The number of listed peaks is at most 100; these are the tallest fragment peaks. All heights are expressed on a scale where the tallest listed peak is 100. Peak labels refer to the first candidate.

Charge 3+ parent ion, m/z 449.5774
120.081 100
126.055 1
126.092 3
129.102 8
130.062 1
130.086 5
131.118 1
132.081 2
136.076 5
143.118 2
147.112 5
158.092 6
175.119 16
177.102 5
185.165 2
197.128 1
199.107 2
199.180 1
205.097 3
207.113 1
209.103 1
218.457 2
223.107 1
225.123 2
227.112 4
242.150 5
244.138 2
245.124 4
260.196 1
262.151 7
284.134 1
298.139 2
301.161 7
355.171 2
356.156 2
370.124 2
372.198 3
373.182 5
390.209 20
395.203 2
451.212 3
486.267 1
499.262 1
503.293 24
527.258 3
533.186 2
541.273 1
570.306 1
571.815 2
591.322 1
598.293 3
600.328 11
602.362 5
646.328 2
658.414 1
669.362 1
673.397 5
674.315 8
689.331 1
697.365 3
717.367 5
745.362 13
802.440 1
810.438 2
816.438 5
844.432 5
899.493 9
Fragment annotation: 175.119 -> y1 +R; 262.151 -> y2 +S; 390.209 -> y3 +Q; 503.293 -> y4 +I; 602.362 -> y5 +V; 673.397 -> y6 +A; 802.440 -> y7 +E; 899.493 -> y8 +P; 571.815 -> y10++ +SR; 600.328 -> y11++ +G; 205.097 -> b2 +FG; 745.362 -> b7; 373.182 -> b7++; 844.432 -> b8 +V; 158.092 -> y1-NH3; 244.138 -> y2-H2O; 245.124 -> y2-NH3; 372.198 -> y3-H2O; 486.267 -> y4-NH3; 591.322 -> y11-H2O++; 177.102 -> a2; 717.367 -> a7; 816.438 -> a8; 242.150 -> int(IQ); 298.139 -> int(PEA); 301.161 -> int(GSR); 120.081 -> immonium F
Matches:
  FGSRPEAVIQSR (prob. 99%)
Modifications: none | Chemical formula: C58H95N19O18 | Matched intensity: 75% | Taxon: Mus musculus | Order taken from the database: S3-R4

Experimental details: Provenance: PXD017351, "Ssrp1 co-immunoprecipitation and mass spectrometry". The sample under study is from Mus musculus. The sample: strain: E14 embryonic stem cells; material: cells; treatment: bait: 3HA-Ssrp1; extract: anti-HA immunoprecipitation. Proteolysis was carried out with trypsin. Mass spectrometer: Q Exactive. Fragmentation method: HCD.